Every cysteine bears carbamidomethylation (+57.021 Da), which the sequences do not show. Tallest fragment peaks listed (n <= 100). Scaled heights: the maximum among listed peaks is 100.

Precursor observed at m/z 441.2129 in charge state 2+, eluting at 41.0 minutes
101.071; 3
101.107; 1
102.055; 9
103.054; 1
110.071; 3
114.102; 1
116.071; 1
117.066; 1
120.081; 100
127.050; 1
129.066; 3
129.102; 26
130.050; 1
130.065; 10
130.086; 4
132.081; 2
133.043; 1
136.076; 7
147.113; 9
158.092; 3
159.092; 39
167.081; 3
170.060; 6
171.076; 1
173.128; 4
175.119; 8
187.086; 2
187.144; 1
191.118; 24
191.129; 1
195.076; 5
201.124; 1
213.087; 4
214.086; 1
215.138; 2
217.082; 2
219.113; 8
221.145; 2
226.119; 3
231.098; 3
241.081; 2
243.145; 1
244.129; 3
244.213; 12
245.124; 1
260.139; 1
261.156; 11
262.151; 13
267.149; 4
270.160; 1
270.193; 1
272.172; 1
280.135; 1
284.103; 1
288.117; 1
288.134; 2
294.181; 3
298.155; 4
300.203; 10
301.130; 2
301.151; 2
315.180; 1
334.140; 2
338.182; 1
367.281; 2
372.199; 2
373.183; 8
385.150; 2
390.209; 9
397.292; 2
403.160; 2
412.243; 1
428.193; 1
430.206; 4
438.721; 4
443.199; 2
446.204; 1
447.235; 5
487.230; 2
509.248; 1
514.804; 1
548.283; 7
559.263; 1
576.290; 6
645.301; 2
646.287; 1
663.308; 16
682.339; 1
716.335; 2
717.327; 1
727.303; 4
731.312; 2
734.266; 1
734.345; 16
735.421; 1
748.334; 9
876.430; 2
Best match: FADTWNK
P(correct): 99%
Mods: none | Monoisotopic mass: 880.4079 Da | Explained intensity: 57% | Bonds covered: 6 of 6 | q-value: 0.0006 | Source protein: Chorein, putative (EHI_067970, C4LTZ3) | Residues: 596-602 | Neutral mass: 880.411 Da | Residues whose order the peaks leave open: none
Peak annotations: 147.113 = y1, 261.156 = y2, 447.235 = y3, 548.283 = y4, 663.308 = y5, 734.345 = y6, 219.113 = b2, 334.140 = b3, 129.102 = y1-H2O, 130.086 = y1-NH3, 243.145 = y2-H2O, 244.129 = y2-NH3, 430.206 = y3-NH3, 645.301 = y5-H2O, 646.287 = y5-NH3, 716.335 = y6-H2O, 717.327 = y6-NH3, 191.118 = a2, 217.082 = internal DT, 260.139 = internal TW-CO, 288.117 = internal ADT, 288.134 = internal TW, 301.130 = internal WN, 385.150 = internal DTW-H2O, 403.160 = internal DTW, 101.107 = immonium K, 120.081 = immonium F, 159.092 = immonium W
Probable second peptide in the scan: EEWKGDWQSR, 3+, precursor 440.87. Ions: 175.119 = y1, 262.151 = y2, 390.209 = y3, 576.290 = y4, 748.334 = y6, 876.430 = y7

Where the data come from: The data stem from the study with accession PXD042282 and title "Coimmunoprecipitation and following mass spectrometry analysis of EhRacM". Species sampled: Entamoeba histolytica HM-1:IMSS. Conditions of this sample: strain: HM-1:IMSS; material: trophozoites; genotype: empty vector (pEhEx-HA mock); treatment: DSP crosslinking; medium: BIS medium; extract: anti-HA co-immunoprecipitation eluate. Cleavage enzyme: trypsin. Measured on Orbitrap Fusion Lumos.